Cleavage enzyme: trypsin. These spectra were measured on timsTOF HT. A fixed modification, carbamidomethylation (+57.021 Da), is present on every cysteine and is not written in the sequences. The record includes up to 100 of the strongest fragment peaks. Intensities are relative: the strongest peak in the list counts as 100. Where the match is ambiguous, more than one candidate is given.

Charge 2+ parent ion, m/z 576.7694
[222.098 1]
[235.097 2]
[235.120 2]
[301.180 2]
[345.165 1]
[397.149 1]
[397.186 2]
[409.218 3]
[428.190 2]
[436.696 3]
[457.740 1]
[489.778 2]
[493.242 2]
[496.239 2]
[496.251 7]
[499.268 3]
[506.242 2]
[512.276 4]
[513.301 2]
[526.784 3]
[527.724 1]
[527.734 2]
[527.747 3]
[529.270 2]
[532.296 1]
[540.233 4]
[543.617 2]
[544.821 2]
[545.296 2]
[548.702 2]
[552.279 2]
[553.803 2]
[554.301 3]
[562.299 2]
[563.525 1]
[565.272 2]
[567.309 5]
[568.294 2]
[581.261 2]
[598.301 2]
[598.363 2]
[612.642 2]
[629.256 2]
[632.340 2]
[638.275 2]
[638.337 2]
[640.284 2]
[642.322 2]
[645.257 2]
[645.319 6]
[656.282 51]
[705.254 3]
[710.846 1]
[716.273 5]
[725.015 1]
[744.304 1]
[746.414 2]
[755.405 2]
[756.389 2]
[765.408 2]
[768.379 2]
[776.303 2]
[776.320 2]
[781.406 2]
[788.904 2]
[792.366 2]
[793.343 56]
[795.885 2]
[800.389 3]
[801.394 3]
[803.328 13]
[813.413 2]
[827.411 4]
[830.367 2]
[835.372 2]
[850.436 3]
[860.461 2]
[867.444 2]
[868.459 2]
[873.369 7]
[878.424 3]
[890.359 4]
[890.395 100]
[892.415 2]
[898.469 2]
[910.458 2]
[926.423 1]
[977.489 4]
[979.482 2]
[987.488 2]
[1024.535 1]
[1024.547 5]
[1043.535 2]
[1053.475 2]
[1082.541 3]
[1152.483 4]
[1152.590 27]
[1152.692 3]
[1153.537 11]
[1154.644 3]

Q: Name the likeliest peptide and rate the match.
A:
- VYPHCSYAR	0.99

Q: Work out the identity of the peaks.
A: y3 (409.218) | y4 (496.251) | y5 (656.282) | y6 (793.343) | y7 (890.395) | b6 (744.304) | y5-H2O (638.275) | y6-NH3 (776.320) | y7-NH3 (873.369) | y7-H2O(2+) (436.696) | int PH (235.120)

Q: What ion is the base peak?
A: The identity of the m/z 890.395 peak is y7: the last 7 residues (PHCSYAR), charge 1+.

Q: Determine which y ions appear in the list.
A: y3, y4, y5, y6 and y7.

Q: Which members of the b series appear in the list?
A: b6.

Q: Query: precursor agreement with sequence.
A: Referenced to the computed m/z of 576.7664, the error is +5.2 ppm.